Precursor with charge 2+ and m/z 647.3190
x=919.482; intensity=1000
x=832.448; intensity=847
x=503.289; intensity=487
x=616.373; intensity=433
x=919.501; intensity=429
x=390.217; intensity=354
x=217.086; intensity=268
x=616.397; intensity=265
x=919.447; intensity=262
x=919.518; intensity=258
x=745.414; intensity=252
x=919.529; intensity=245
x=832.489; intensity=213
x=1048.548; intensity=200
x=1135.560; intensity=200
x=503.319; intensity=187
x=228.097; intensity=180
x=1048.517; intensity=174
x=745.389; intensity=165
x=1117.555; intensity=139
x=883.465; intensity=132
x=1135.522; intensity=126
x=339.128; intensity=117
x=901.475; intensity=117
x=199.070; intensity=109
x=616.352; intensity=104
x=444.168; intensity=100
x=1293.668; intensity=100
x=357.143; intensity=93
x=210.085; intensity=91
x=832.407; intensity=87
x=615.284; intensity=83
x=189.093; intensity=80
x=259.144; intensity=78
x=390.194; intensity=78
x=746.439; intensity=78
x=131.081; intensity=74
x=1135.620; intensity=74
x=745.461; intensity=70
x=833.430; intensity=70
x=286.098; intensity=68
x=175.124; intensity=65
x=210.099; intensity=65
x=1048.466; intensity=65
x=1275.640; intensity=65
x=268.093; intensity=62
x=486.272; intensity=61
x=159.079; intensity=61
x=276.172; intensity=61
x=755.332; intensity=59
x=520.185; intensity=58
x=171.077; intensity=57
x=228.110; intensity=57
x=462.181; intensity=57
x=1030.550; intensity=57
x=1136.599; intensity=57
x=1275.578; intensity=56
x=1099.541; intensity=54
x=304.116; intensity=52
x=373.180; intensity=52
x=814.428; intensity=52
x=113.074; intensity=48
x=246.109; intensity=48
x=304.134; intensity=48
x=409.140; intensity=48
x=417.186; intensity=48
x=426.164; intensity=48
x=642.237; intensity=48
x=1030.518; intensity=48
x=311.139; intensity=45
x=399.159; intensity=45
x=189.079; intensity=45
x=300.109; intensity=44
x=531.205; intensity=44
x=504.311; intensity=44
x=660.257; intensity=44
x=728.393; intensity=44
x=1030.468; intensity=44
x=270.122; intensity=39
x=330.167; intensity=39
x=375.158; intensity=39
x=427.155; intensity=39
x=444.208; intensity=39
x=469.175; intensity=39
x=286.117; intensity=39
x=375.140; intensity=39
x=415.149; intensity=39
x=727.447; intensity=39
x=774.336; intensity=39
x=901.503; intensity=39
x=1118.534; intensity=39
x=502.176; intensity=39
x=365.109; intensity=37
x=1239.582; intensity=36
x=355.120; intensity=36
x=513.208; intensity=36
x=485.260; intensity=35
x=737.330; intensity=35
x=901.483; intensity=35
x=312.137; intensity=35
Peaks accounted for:
131.08 → a2
159.08 → b2
228.10 → b3-H2O
246.11 → b3
259.14 → y2-NH3
330.17 → SEI internal
357.14 → b4-H2O
373.18 → y3-NH3
375.16 → b4
390.22 → y3
444.17 → b5-H2O
462.18 → b5
486.27 → y4-NH3
503.29 → y4
531.21 → b6-H2O
616.37 → y5
660.26 → b7-H2O
728.39 → y6-NH3
745.41 → y6
814.43 → y7-H2O
832.45 → y7
901.48 → y8-H2O
919.48 → y8
1030.52 → y9-H2O
1048.52 → y9
1117.56 → y10-H2O
1118.53 → y10-NH3
1135.56 → y10
Hits:
- GTSESSEILNTR (prob. 99%)
Mods: none
Molecular formula: C51H88N16O23
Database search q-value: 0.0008
From protein: Down syndrome cell adhesion molecule (C7M84_000328, A0A423TWR9)
Organism: Penaeus vannamei
Precursor neutral mass: 1292.623 Da
Order taken from the database: G1-T2, N10-R12

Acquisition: Species sampled: Penaeus vannamei. Conditions of this sample: material: hemolymph. The enzyme used for digestion was trypsin. These spectra were measured on TripleTOF 5600.